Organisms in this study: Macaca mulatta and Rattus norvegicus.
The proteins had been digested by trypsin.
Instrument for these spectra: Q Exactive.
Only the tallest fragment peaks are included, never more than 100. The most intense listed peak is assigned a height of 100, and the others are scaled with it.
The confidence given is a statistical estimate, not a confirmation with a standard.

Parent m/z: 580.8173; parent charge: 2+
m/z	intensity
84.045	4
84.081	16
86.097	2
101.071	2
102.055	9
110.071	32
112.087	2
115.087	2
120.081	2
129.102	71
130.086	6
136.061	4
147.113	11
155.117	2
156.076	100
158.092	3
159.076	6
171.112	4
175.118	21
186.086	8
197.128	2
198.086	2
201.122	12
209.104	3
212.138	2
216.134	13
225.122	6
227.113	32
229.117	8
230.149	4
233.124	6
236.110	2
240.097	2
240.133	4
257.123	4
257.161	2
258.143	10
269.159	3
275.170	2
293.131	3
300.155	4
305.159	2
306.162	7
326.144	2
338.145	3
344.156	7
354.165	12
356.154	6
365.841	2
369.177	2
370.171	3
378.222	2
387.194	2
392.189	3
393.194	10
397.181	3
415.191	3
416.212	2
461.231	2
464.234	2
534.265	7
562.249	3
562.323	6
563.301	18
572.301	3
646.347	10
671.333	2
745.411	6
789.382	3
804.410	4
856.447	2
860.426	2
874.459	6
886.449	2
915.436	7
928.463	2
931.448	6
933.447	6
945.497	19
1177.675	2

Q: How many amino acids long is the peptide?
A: Peptide length = 11 residues.

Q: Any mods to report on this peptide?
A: Nope.

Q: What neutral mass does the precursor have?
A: 1159.620 Da = 2 × (m/z − 1.00728).

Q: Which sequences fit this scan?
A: SKAEVGKGEQK
Conf.: high

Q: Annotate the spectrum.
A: 84.045 (E-H2O immonium), 84.081 (K-NH3 immonium), 101.071 (Q immonium), 102.055 (E immonium), 129.102 (y1-H2O), 130.086 (y1-NH3), 147.113 (y1), 216.134 (b2), 257.161 (y2-H2O), 258.143 (b5^2+), 269.159 (b3-H2O), 275.170 (y2), 416.212 (b4), 461.231 (y4), 572.301 (b6), 646.347 (y6), 745.411 (y7), 856.447 (y8-H2O), 874.459 (y8), 886.449 (b9), 928.463 (y9-NH3), 945.497 (y9)